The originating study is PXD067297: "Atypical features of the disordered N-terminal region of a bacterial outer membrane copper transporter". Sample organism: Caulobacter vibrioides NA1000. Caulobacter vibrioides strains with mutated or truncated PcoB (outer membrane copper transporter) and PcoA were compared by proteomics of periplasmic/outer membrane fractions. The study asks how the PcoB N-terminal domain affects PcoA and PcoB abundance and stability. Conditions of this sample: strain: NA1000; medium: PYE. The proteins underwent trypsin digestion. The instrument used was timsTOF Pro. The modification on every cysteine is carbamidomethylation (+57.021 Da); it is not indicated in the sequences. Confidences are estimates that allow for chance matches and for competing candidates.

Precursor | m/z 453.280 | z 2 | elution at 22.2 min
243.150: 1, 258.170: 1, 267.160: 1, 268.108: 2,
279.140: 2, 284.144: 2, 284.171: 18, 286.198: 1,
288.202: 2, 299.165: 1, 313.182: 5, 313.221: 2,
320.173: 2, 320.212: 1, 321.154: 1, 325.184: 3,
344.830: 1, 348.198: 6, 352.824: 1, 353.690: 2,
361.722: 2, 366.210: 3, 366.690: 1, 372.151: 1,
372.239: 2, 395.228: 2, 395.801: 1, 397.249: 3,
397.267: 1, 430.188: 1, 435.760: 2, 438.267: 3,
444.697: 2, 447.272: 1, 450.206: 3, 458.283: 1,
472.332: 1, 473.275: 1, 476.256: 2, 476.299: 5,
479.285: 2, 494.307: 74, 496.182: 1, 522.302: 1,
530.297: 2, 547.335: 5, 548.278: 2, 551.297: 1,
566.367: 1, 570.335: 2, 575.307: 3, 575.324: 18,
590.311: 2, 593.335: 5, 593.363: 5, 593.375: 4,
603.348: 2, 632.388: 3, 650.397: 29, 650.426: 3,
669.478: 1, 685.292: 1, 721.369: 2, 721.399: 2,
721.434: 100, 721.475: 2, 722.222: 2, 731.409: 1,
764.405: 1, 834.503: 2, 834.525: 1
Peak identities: [(284.171, "y2"), (494.307, "y4"), (593.375, "y5"), (650.397, "y6"), (721.434, "y7"), (834.525, "y8"), (476.299, "y4-H2O"), (325.184, "int(AGVP)"), (447.272, "int(VPLH)")]
Matches:
1. AIAGVPLHK - confident, 99%
Mods: none
Calculated monoisotopic mass: 904.5494 Da
Backbone bonds with an ion: 6 of 8
Protein match: NrtR DNA-binding winged helix domain-containing protein (CCNA_01517, A0A0H3C851)
Location: 281-289
Protein's organism: Caulobacter vibrioides
Measured neutral mass: 904.545 Da
Peptide ends: one end was not made by the enzyme